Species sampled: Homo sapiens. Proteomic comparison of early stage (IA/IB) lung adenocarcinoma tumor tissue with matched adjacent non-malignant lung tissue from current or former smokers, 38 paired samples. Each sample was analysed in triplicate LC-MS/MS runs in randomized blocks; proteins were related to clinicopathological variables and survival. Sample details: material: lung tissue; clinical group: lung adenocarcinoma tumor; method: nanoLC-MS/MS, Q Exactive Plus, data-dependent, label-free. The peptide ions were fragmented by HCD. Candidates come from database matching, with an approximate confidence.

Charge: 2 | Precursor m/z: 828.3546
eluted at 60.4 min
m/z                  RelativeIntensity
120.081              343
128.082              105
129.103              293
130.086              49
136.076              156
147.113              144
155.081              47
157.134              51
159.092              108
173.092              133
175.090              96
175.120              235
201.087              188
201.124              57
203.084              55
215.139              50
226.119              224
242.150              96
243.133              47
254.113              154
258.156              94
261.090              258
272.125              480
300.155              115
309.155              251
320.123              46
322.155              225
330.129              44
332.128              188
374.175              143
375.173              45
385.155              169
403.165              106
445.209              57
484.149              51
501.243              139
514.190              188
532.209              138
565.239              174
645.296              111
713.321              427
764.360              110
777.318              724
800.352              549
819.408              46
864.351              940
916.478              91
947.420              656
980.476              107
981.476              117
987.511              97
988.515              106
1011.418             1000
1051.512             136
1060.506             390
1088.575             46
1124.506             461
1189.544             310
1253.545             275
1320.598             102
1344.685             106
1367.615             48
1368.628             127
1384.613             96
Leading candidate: EAAMELFSPDQDM[Oxidation]R
Conf.: 0.99
Not ruled out: -
Mods: oxidation on M13; Precursor mass error: -1.2 ppm; Bonds covered: 10 of 13; Protein: Uteroglobin (SCGB1A1, P11684)
Peak annotations: y1 (175.120); y2 (322.155); y4 (565.239); y6 (777.318); y7 (864.351); y8 (1011.418); y9 (1124.506); y10 (1253.545); b2 (201.087); b3 (272.125); b4 (403.165); b5 (532.209); b6 (645.296); y2-CH4SO (258.156); y4-CH4SO (501.243); y6-CH4SO (713.321); y7-CH4SO (800.352); y8-CH4SO (947.420); y9-CH4SO (1060.506); y10-CH4SO (1189.544); y11-CH4SO (1320.598); b3-H2O (254.113); b4-H2O (385.155); b5-H2O (514.190); a2 (173.092); a4 (375.173); internal-AM-CO (175.090); internal-AM (203.084); internal-EL-CO (215.139); internal-EL (243.133); internal-ME (261.090); internal-AME (332.128); internal-MEL (374.175); internal-AMEL (445.209); Imm-F (120.081)